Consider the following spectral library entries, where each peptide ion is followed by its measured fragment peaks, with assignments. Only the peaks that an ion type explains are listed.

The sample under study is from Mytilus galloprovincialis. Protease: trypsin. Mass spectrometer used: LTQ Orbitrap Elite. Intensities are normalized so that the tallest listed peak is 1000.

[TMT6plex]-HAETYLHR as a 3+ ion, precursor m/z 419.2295
102.055 = 130 (immonium E); 110.071 = 338 (immonium H); 112.086 = 30 (immonium R-NH3); 136.076 = 411 (immonium Y)
156.592 = 27 (y2++); 158.092 = 64 (y1-NH3+); 173.092 = 23 (internal AE-CO); 175.119 = 457 (y1+)
201.087 = 35 (internal AE); 219.637 = 43 (b2++); 223.155 = 30 (internal LH-CO); 230.170 = 520 (tag ion)
251.150 = 68 (internal LH); 284.158 = 21 (b3++); 294.167 = 28 (y2-H2O+); 295.151 = 224 (y2-NH3+)
312.178 = 263 (y2+); 325.676 = 18 (b4-H2O++); 339.234 = 463 (a1+); 367.229 = 1000 (b1+)
408.235 = 59 (y3-NH3+); 410.269 = 49 (a2+); 414.213 = 18 (internal YLH); 425.262 = 315 (y3+)
438.266 = 283 (b2+); 539.314 = 67 (a3+); 567.309 = 218 (b3+); 571.298 = 27 (y4-NH3+)
588.324 = 206 (y4+); 640.358 = 23 (a4+); 650.343 = 34 (b4-H2O+); 668.357 = 62 (b4+)
689.371 = 155 (y5+); 818.413 = 24 (y6+)
Match confidence: high, 99%